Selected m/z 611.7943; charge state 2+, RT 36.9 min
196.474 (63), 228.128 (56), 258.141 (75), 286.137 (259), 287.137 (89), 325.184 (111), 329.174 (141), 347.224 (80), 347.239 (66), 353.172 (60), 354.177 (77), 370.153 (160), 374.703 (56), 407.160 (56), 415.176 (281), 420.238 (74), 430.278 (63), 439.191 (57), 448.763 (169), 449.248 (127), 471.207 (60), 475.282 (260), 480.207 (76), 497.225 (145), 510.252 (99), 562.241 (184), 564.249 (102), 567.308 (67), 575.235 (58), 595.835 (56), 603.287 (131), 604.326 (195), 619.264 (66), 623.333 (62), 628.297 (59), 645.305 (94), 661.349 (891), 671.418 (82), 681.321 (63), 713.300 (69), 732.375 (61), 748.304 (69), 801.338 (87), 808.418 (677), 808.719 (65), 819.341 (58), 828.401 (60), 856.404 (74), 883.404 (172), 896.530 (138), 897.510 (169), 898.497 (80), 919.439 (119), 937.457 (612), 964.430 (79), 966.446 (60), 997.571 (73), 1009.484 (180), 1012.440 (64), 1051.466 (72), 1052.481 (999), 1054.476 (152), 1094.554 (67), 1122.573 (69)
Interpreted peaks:
  258.141 a2
  286.137 b2
  347.224 y3
  415.176 b3
  475.282 y4
  562.241 b4
  603.287 prec-17^2
  604.326 y5
  619.264 b5
  661.349 y6
  748.304 b6
  808.418 y7
  919.439 y8-18
  937.457 y8
  1052.481 y9
Candidate: (+57.02)-LDEFGEQLSK
ID confidence: 90%
Also possible: none
Modifications: carbamidomethylation on the N-terminus
Precursor mass error: -11.2 ppm
Cleavages seen: 7 of 9
Measured neutral mass: 1221.574 Da

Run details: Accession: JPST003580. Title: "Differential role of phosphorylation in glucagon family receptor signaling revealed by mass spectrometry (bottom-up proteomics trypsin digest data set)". This sample is of Homo sapiens origin. Recorded for this sample: strain: FreeStyle 293-F; material: cells; treatment: vehicle (DMSO); time: 10 min. Protease: trypsin.